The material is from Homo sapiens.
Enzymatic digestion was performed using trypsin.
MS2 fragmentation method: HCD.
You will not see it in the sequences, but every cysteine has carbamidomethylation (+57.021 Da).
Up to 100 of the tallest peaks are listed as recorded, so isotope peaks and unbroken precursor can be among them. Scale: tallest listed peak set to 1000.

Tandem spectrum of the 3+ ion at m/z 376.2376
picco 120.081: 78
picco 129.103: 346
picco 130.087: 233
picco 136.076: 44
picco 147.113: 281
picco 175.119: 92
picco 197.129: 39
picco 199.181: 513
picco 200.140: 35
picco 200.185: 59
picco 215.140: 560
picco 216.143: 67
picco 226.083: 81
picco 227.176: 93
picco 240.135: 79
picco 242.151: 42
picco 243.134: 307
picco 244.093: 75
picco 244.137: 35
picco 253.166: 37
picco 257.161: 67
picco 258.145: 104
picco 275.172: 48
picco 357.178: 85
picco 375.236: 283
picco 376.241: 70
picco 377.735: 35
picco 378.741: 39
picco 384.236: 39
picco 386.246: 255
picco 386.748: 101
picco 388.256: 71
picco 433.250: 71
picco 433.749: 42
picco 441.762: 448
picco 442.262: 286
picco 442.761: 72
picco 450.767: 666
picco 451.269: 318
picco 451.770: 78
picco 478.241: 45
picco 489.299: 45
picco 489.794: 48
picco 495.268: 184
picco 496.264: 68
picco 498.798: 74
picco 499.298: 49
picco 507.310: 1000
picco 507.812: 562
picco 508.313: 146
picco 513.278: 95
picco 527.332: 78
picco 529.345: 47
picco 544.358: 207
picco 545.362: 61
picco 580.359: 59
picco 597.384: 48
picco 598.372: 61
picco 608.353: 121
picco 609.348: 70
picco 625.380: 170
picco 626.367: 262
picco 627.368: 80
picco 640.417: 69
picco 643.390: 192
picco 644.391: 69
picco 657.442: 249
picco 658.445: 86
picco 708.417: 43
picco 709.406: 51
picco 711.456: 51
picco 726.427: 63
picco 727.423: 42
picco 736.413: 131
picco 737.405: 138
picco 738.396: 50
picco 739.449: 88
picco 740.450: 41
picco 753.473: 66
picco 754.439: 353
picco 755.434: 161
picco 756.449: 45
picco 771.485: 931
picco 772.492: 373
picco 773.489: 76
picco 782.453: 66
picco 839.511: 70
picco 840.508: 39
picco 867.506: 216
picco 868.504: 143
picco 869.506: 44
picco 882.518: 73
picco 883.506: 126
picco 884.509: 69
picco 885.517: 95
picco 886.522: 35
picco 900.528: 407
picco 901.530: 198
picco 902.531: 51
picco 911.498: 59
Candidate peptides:
1. ILENLRLQK - 0.99
Modifications: none | Elemental formula: C50H91N15O14 | Error: +3.5 ppm | Explained intensity: 70% | Residues the ladder does not order: none
Fragment annotation: [(147.11, "y1"), (275.17, "y2"), (388.26, "y3"), (544.36, "y4"), (657.44, "y5"), (771.49, "y6"), (386.25, "y6²⁺"), (900.53, "y7"), (450.77, "y7²⁺"), (507.31, "y8²⁺"), (227.18, "b2"), (739.45, "b6"), (129.10, "y1-H2O"), (130.09, "y1-NH3"), (257.16, "y2-H2O"), (258.15, "y2-NH3"), (527.33, "y4-NH3"), (640.42, "y5-NH3"), (882.52, "y7-H2O"), (883.51, "y7-NH3"), (441.76, "y7-H2O²⁺"), (498.80, "y8-NH3²⁺"), (199.18, "a2"), (711.46, "a6"), (215.14, "LE-CO internal"), (226.08, "EN-H2O internal"), (242.15, "LQ internal"), (243.13, "LE internal"), (244.09, "EN internal"), (357.18, "LEN internal"), (384.24, "NLR internal"), (513.28, "ENLR internal"), (200.19, "a2 13C"), (216.14, "LE-CO internal 13C"), (244.14, "LE internal 13C"), (386.75, "y6²⁺ 13C"), (442.26, "y7-H2O²⁺ 13C"), (442.76, "y7-H2O²⁺ 13C2"), (451.27, "y7²⁺ 13C"), (451.77, "y7²⁺ 13C2"), (499.30, "y8-NH3²⁺ 13C"), (507.81, "y8²⁺ 13C"), (508.31, "y8²⁺ 13C2"), (545.36, "y4 13C"), (658.45, "y5 13C"), (740.45, "b6 13C"), (772.49, "y6 13C"), (773.49, "y6 13C2"), (884.51, "y7-NH3 13C"), (901.53, "y7 13C"), (902.53, "y7 13C2")]